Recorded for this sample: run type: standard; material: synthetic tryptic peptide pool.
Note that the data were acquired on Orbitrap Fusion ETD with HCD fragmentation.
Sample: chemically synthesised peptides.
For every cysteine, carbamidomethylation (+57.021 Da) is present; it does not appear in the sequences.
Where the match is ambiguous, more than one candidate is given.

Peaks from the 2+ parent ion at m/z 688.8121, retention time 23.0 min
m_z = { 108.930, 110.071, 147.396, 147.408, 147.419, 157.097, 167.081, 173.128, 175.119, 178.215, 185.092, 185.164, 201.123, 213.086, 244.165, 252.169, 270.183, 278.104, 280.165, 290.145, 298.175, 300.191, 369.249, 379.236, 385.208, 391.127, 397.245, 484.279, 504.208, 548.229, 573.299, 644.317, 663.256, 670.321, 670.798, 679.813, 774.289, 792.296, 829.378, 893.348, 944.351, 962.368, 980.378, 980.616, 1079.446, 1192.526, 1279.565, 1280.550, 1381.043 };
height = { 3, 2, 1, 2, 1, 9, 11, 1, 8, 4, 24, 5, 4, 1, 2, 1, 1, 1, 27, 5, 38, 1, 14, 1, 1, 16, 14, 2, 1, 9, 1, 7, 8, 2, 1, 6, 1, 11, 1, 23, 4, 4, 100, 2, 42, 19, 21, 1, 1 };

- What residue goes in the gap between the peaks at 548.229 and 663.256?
  They sit 115.027 apart, and that matches aspartate (D) (residue mass 115.027).

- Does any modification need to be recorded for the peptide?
  Nope.

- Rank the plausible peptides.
  PSLVSTEDEEDR - very high

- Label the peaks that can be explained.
  157.097	a2
167.081	b2-H2O
173.128	int SL-CO
175.119	y1
185.092	b2
201.123	int SL
270.183	a3
280.165	b3-H2O
290.145	y2
298.175	b3
300.191	int SLV
369.249	a4
379.236	b4-H2O
397.245	b4
484.279	b5
548.229	y4
663.256	y5
679.813	parent-H2O²⁺
774.289	y6-H2O
792.296	y6
893.348	y7
962.368	y8-H2O
980.378	y8
1079.446	y9
1192.526	y10
1279.565	y11
1280.550	y11 iso1